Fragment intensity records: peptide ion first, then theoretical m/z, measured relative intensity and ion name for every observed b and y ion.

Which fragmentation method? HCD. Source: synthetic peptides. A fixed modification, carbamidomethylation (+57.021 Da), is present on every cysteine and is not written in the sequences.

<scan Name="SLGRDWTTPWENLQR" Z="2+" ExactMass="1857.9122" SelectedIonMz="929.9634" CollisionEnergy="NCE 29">
<x>175.12 414.25 529.27 530.30 816.40 886.45 917.45 942.48 1043.53 1144.57 1329.62 1330.65 1445.68</x>
<RelativeIntensity>53 13 100 56 11 13 48 67 15 14 34 77 9</RelativeIntensity>
<ion>"y1" "b4" "b5" "y4" "b7" "y14²⁺" "b8" "y7" "y8" "y9" "b11" "y10" "y11"</ion>
</scan>

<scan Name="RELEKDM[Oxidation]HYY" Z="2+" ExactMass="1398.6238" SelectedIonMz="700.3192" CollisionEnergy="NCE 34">
<x>182.08 286.15 345.14 386.20 399.24 459.72 528.25 557.75 609.78 622.27 629.24 656.37 744.27 771.40 918.43 1055.49 1243.53</x>
<RelativeIntensity>6 9 39 3 6 4 100 1 94 1 11 15 2 72 7 8 1</RelativeIntensity>
<ion>"y1" "b2" "y2" "b6²⁺" "b3" "b7²⁺" "b8²⁺" "y8²⁺" "b9²⁺" "y9²⁺" "y4" "b5" "y5" "b6" "b7" "b8" "y9"</ion>
</scan>

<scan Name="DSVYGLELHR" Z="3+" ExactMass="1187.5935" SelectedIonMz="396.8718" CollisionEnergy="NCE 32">
<x>156.59 175.12 203.07 213.13 277.66 302.13 312.18 334.20 362.71 425.26 444.24 537.29 554.30 667.39 724.41 887.47</x>
<RelativeIntensity>3 39 23 3 4 1 28 13 22 51 25 5 76 24 100 19</RelativeIntensity>
<ion>"y2²⁺" "y1" "b2" "y3²⁺" "y4²⁺" "b3" "y2" "y5²⁺" "y6²⁺" "y3" "y7²⁺" "y9²⁺" "y4" "y5" "y6" "y7"</ion>
</scan>

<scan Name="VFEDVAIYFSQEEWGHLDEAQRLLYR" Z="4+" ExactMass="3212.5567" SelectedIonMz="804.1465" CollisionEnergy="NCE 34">
<x>175.12 247.14 376.19 451.27 460.28 491.21 524.80 582.31 590.28 638.85 661.32 707.38 710.68 735.89 759.71 774.40 814.06 828.93 893.46 957.98 959.47 1022.01 1048.59 1065.52 1139.06 1220.59 1277.13 1312.65</x>
<RelativeIntensity>49 68 7 4 6 44 22 11 10 7 17 21 21 56 15 6 9 53 45 54 7 24 19 100 81 84 19 12</RelativeIntensity>
<ion>"y1" "b2" "b3" "y3" "y7²⁺" "b4" "y8²⁺" "y9²⁺" "b5" "y10²⁺" "b6" "y11²⁺" "y17³⁺" "y12²⁺" "y18³⁺" "b7" "y19³⁺" "y13²⁺" "y14²⁺" "y15²⁺" "b24³⁺" "y16²⁺" "y8" "y17²⁺" "y18²⁺" "y19²⁺" "y20²⁺" "y21²⁺"</ion>
</scan>

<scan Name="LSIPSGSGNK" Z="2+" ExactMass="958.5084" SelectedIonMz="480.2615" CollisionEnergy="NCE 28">
<x>147.11 201.12 261.16 314.21 318.18 323.66 380.20 462.23 549.26 646.32 759.40 846.43</x>
<RelativeIntensity>4 32 1 1 1 27 11 4 6 100 8 7</RelativeIntensity>
<ion>"y1" "b2" "y2" "b3" "y3" "y7²⁺" "y8²⁺" "y5" "y6" "y7" "y8" "y9"</ion>
</scan>

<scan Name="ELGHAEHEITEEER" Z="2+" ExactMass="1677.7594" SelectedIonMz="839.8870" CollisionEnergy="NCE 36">
<x>175.12 243.13 304.16 433.20 437.21 508.25 521.74 562.25 637.29 663.29 690.31 718.82 774.35 775.37 776.38 903.40 905.42 1042.48 1171.52 1242.56</x>
<RelativeIntensity>49 7 50 25 25 28 7 7 24 37 33 17 16 7 53 7 67 100 67 86</RelativeIntensity>
<ion>"y1" "b2" "y2" "y3" "b4" "b5" "y8²⁺" "y4" "b6" "y5" "y11²⁺" "y12²⁺" "b7" "y13²⁺" "y6" "b8" "y7" "y8" "y9" "y10"</ion>
</scan>

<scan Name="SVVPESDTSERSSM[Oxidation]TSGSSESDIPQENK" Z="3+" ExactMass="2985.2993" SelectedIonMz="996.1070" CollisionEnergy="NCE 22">
<x>187.11 261.16 286.18 615.31 728.39 843.42 930.45 1028.93 1059.50 1086.47 1129.96 1137.00 1146.53 1186.51 1194.51 1238.02 1290.58 1302.55 1351.07 1400.61</x>
<RelativeIntensity>28 2 17 27 5 2 5 2 2 3 2 4 3 6 3 4 2 3 100 7</RelativeIntensity>
<ion>"b2" "y2" "b3" "y5" "y6" "y7" "y8" "b20²⁺" "y9" "y20²⁺" "b22²⁺" "y21²⁺" "y10" "b23²⁺" "y22²⁺" "y23²⁺" "y12" "y24²⁺" "y25²⁺" "y26²⁺"</ion>
</scan>

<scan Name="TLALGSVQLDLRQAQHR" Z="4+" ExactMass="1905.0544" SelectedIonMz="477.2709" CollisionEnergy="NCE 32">
<x>175.12 215.14 286.18 379.55 399.26 440.24 454.76 484.27 511.27 512.28 543.31 568.82 632.85 639.33 682.38 725.90 754.41 810.95</x>
<RelativeIntensity>20 29 13 2 2 2 62 2 4 27 4 44 57 3 19 19 100 8</RelativeIntensity>
<ion>"y1" "b2" "b3" "y9³⁺" "b4" "y3" "y7²⁺" "y12³⁺" "y4" "y8²⁺" "b6" "y9²⁺" "y10²⁺" "y5" "y11²⁺" "y12²⁺" "y13²⁺" "y14²⁺"</ion>
</scan>

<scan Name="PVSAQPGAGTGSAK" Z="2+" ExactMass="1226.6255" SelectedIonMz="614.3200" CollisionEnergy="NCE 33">
<x>147.11 197.13 218.15 284.16 355.20 362.20 373.20 463.25 483.26 520.27 580.31 591.31 648.33 745.38 873.44 944.48 1031.51 1130.58</x>
<RelativeIntensity>3 27 2 16 12 4 1 3 16 6 1 3 7 100 5 8 39 4</RelativeIntensity>
<ion>"y1" "b2" "y2" "b3" "b4" "y4" "y9²⁺" "y5" "b5" "y6" "b6" "y7" "y8" "y9" "y10" "y11" "y12" "y13"</ion>
</scan>

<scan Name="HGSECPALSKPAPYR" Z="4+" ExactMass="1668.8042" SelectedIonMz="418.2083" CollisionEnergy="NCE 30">
<x>175.12 195.09 218.12 282.12 286.10 302.17 338.18 367.21 409.73 411.16 435.24 466.27 501.79 506.27 550.32 571.19 603.32 731.42 818.45 931.54</x>
<RelativeIntensity>18 16 2 12 3 7 2 11 7 38 19 9 12 9 26 38 100 6 17 8</RelativeIntensity>
<ion>"y1" "b2" "y3²⁺" "b3" "b5²⁺" "y5²⁺" "y2" "y10³⁺" "y7²⁺" "b4" "y3" "y8²⁺" "y9²⁺" "y4" "y10²⁺" "b5" "y5" "y6" "y7" "y8"</ion>
</scan>

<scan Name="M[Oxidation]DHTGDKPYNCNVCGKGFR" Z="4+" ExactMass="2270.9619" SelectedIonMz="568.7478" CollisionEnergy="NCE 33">
<x>175.12 254.16 263.07 282.67 362.68 379.21 400.13 412.22 449.69 469.24 491.22 501.18 507.30 531.22 533.92 549.25 564.33 588.24 591.27 606.27 624.95 668.26 670.64 673.22 687.81 708.98 724.36 725.28 736.33 774.81 800.38 801.32 823.42 886.40 937.47 1097.50 1211.54</x>
<RelativeIntensity>18 6 10 10 30 71 17 12 7 11 80 9 14 9 12 40 94 7 24 64 52 7 14 26 52 10 100 22 75 14 6 21 10 9 18 8 6</RelativeIntensity>
<ion>"y1" "y4²⁺" "b2" "y5²⁺" "y6²⁺" "y3" "b3" "y7²⁺" "b8²⁺" "y8²⁺" "y12³⁺" "b4" "y4" "b9²⁺" "y13³⁺" "y9²⁺" "y5" "b10²⁺" "y15³⁺" "y10²⁺" "y16³⁺" "b11²⁺" "y17³⁺" "b6" "y11²⁺" "y18³⁺" "y6" "b12²⁺" "y12²⁺" "b13²⁺" "y13²⁺" "b7" "y7" "y15²⁺" "y8" "y9" "y10"</ion>
</scan>

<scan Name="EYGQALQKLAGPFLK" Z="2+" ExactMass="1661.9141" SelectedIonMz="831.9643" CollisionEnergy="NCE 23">
<x>147.11 260.20 478.19 504.32 549.23 561.34 593.37 632.38 657.40 662.31 685.91 702.37 745.46 758.91 767.44 790.37 873.56 918.47 1001.61 1031.55 1102.59 1114.70 1159.61 1185.74 1516.82</x>
<RelativeIntensity>31 11 11 24 28 78 10 54 8 23 100 19 36 28 58 21 50 8 48 37 43 41 17 45 9</RelativeIntensity>
<ion>"y1" "y2" "b4" "y4" "b5" "y5" "y11²⁺" "y6" "y12²⁺" "b6" "y13²⁺" "b13²⁺" "y7" "b14²⁺" "y14²⁺" "b7" "y8" "b8" "y9" "b9" "b10" "y10" "b11" "y11" "b14"</ion>
</scan>

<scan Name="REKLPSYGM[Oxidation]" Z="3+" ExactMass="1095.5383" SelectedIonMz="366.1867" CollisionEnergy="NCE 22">
<x>166.05 207.63 223.07 264.17 286.15 312.70 356.21 386.14 414.25 437.74 466.25 473.17 527.33 570.22 711.41</x>
<RelativeIntensity>40 1 13 75 5 9 11 3 56 24 100 2 36 10 1</RelativeIntensity>
<ion>"y1" "b3²⁺" "y2" "b4²⁺" "b2" "b5²⁺" "b6²⁺" "y3" "b3" "b7²⁺" "b8²⁺" "y4" "b4" "y5" "b6"</ion>
</scan>

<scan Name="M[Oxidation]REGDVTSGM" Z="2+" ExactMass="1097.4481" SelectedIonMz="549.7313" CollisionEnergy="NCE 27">
<x>150.06 207.08 294.11 395.16 403.18 446.70 605.23 704.30 805.35 892.38 949.40</x>
<RelativeIntensity>86 76 53 15 14 7 44 65 100 67 58</RelativeIntensity>
<ion>"y1" "y2" "y3" "y4" "b7²⁺" "b8²⁺" "b5" "b6" "b7" "b8" "b9"</ion>
</scan>